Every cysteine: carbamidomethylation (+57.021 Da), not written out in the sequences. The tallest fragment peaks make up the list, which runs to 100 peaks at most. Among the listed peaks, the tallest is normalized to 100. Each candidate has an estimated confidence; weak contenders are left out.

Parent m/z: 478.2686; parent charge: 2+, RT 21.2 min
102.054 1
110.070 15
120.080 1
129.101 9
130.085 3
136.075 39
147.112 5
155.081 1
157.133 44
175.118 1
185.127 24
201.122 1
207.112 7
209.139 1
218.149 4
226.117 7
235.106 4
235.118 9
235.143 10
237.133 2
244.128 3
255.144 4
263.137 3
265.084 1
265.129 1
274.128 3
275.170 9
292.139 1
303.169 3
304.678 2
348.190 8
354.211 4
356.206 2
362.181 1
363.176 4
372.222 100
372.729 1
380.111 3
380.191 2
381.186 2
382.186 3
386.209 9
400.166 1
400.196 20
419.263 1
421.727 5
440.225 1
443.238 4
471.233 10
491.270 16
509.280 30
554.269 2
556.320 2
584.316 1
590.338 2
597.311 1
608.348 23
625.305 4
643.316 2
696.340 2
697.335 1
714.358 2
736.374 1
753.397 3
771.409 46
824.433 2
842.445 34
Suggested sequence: LAYVHPGAK
Confidence: 0.99
Molecular formula: C45H70N12O11
Monoisotopic mass: 954.5287 Da
Intensity explained: 87%
Bond coverage: 8 of 8
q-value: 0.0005
Protein: Acyl-(Acyl-carrier-protein)--UDP-N-acetylglucosamine O-acyltransferase (Fjoh_2902, A5FFU0)
Protein's organism: Flavobacterium johnsoniae
Order taken from the database: none
Peak identities: immonium H at 110.070 | y1-H2O at 129.101 | y1-NH3 at 130.085 | immonium Y at 136.075 | y1 at 147.112 | int PG at 155.081 | a2 at 157.133 | b2 at 185.127 | y2-NH3 at 201.122 | int AY-CO at 207.112 | int VH-CO at 209.139 | y2 at 218.149 | int PGA at 226.117 | int AY at 235.106 | int HP at 235.118 | int YV-CO at 235.143 | int VH at 237.133 | y5 2+ at 255.144 | int YV at 263.137 | y3 at 275.170 | int HPG at 292.139 | y6 2+ at 304.678 | b3 at 348.190 | y4-H2O at 354.211 | int HPGA at 363.176 | y4 at 372.222 | y7 2+ at 386.209 | int YVH at 400.196 | y8 2+ at 421.727 | int AYVH at 471.233 | y5 at 509.280 | a5 at 556.320 | b5 at 584.316 | y6 at 608.348 | y7 at 771.409 | y8 at 842.445

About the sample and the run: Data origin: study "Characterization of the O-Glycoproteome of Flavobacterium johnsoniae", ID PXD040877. The biological material was derived from Flavobacterium johnsoniae UW101. Recorded for this sample: strain: UW101; material: soluble fraction; extract: SDS-PAGE gel bands, trypsin digest. The digestion used trypsin. Measured on Orbitrap Fusion Lumos.